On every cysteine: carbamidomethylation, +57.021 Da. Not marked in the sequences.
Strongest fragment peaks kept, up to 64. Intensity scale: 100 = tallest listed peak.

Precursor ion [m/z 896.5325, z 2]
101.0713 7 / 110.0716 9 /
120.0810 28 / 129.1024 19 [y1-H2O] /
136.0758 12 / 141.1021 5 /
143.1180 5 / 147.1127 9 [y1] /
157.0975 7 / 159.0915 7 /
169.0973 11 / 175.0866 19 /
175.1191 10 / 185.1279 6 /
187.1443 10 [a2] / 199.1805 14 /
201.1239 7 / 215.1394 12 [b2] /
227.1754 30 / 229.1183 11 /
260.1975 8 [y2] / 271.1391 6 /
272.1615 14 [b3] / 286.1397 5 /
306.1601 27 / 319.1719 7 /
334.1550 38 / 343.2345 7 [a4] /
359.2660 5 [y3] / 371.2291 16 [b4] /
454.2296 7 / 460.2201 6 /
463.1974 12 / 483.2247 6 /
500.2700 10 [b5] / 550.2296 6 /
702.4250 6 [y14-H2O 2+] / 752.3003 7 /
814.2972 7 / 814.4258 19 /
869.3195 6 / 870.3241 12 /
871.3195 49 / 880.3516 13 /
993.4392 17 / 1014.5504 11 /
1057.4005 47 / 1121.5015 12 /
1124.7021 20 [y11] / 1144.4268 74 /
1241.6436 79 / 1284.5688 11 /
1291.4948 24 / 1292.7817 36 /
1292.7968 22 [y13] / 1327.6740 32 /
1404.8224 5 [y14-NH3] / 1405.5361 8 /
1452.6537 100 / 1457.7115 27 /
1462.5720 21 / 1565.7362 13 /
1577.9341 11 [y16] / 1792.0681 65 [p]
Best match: TLGVEPAPDGKGVLVVLK - 0.90
Modified residues: none; Theoretical neutral mass: 1791.0506 Da; Precursor mass error: -0.1 ppm; Share of listed intensity explained: 20%; Bonds covered: 8 of 17; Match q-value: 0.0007; Taxon: Gallus gallus; Neutral mass: 1791.050 Da; Residues whose order the peaks leave open: T1-L2, P6-A7, P8-V15

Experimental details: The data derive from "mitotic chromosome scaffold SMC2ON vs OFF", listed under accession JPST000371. Species sampled: Gallus gallus. Experimental condition: material: mitotic chromosome scaffold; silac mix: SMC2 on versus SMC2 off. The digesting enzyme was trypsin. Measurements were performed with LTQ Orbitrap Velos as the instrument.